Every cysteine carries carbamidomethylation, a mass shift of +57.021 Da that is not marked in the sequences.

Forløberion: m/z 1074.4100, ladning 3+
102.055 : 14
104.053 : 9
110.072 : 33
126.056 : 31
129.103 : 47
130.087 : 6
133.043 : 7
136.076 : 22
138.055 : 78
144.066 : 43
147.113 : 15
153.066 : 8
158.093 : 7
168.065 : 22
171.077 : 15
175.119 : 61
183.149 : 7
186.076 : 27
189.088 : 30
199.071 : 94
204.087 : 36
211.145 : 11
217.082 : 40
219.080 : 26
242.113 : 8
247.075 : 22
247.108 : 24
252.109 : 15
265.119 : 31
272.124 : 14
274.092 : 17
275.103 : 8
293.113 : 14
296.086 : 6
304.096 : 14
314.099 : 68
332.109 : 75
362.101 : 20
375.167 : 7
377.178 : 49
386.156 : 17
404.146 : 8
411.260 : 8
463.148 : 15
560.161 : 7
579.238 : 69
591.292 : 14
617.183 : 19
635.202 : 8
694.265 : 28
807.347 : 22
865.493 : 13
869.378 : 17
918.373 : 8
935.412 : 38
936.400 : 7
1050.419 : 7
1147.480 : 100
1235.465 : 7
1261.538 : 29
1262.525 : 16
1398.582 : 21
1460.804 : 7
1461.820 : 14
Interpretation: TDM[+15.9949]DGVGDQCDNCPLEHNPDQLDSDSDR
Probability correct: 0.85
Other candidates: none of these (prob. 0.15)
Mods: oxidation on M3 | Precursor error: -5.3 ppm | Explained intensity: 47% | Bond coverage: 12 of 27 | Stretches of unproven order: T1-D2, M3-C13, P14-E16, S24-D25, S26-D27
Ions assigned: 102.055 Imm-E, 104.053 Imm-M, 110.072 Imm-H, 133.043 Imm-C(cam), 158.093 y(1)-NH3, 175.119 y(1), 183.149 internal PL-CO, 189.088 a(2), 199.071 b(2)-H2O, 211.145 internal PL, 217.082 b(2), 252.109 internal HN, 272.124 internal DGV, 377.178 y(3), 579.238 y(5), 591.292 internal PLEHN, 694.265 y(6), 807.347 y(7), 869.378 y(15)^2, 918.373 y(8)-NH3, 935.412 y(8), 1050.419 y(9), 1147.480 y(10), 1261.538 y(11), 1398.582 y(12)

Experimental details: Species of origin: Homo sapiens. Experimental condition: strain: HUVEC (primary human umbilical vein endothelial cells); material: cell culture supernatant (secretome); treatment: interleukin-1 beta; method: shotgun LC-MS/MS, Q Exactive. Frag. method: HCD.